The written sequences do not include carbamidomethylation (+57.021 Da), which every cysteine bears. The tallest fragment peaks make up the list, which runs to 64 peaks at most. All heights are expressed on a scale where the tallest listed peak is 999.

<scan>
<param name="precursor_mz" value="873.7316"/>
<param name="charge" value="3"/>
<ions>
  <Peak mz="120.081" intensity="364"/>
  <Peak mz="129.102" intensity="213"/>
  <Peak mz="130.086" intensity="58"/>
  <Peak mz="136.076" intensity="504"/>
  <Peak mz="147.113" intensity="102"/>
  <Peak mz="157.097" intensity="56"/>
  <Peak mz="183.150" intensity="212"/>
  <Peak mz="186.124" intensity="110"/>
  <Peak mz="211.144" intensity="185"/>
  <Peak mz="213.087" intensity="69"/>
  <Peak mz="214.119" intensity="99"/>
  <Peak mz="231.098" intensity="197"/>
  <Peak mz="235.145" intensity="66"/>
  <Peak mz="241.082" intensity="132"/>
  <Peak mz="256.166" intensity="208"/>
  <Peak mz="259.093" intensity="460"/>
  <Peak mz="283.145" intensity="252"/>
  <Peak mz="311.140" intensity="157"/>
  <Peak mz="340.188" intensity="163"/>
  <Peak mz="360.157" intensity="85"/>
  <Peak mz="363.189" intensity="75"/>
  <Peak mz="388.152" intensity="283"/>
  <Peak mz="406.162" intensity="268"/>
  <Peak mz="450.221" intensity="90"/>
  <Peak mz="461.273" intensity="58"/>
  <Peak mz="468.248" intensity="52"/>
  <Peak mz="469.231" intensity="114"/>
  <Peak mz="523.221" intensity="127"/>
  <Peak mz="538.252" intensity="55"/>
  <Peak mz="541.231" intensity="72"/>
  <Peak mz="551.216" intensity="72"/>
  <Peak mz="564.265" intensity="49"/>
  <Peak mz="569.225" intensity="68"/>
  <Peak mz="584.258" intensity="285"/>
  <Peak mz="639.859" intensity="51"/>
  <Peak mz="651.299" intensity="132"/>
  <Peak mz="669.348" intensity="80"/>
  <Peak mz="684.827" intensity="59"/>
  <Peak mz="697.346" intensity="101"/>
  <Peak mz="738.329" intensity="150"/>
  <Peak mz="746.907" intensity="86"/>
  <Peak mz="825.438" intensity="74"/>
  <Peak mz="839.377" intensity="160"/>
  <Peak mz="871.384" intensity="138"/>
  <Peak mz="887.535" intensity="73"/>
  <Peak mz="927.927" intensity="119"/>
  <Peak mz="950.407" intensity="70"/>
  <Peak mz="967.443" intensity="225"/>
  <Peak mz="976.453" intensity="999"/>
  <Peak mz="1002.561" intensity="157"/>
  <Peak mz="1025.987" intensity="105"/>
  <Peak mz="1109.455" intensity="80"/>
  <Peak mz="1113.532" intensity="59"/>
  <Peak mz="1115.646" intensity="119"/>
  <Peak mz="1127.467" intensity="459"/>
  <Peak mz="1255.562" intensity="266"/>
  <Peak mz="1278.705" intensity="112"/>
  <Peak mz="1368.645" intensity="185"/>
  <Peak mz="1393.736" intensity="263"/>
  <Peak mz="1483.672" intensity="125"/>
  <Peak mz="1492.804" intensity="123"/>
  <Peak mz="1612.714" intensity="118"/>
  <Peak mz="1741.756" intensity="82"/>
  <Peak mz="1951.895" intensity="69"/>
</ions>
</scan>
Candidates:
1. EEFYVPLEEDLKCQTSSNSSEK | near certain
Precursor error: +1.4 ppm; Backbone bonds with an ion: 19 of 21; Order taken from the database: S20-E21
Peaks accounted for:
m/z 976.453: y17++
m/z 136.076: immonium Y
m/z 259.093: b2+
m/z 1127.467: y10+
m/z 120.081: immonium F
m/z 584.258: int PLEED
m/z 388.152: b3-H2O+
m/z 406.162: b3+
m/z 1255.562: y11+
m/z 283.145: int FY-CO
m/z 967.443: y9+
m/z 129.102: y1-H2O+
m/z 183.150: int PL-CO
m/z 231.098: a2+
m/z 1368.645: y12+
m/z 211.144: int PL
m/z 340.188: int PLE
m/z 839.377: y8+
m/z 311.140: int FY
m/z 738.329: y7+
m/z 871.384: y15++
m/z 651.299: y6+
m/z 241.082: b2-H2O+
m/z 1483.672: y13+
m/z 927.927: y16++
m/z 1612.714: y14+
m/z 469.231: int PLEE
m/z 1025.987: y18++
m/z 147.113: y1+
m/z 697.346: int PLEEDL
m/z 450.221: y4+
m/z 1741.756: y15+
m/z 1109.455: y10-H2O+
m/z 363.189: y3+
m/z 551.216: b4-H2O+
m/z 541.231: a4+
m/z 950.407: y9-NH3+
m/z 1951.895: y17+
m/z 569.225: b4+
m/z 684.827: y12++
m/z 130.086: y1-NH3+
m/z 564.265: y5+

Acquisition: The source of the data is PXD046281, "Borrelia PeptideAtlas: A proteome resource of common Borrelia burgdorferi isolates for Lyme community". Biological source: Borreliella burgdorferi. Experimental condition: run type: fraction series; strain: B31-5A4; extract: total proteome, high pH reversed-phase fractionation; fraction: fraction 10.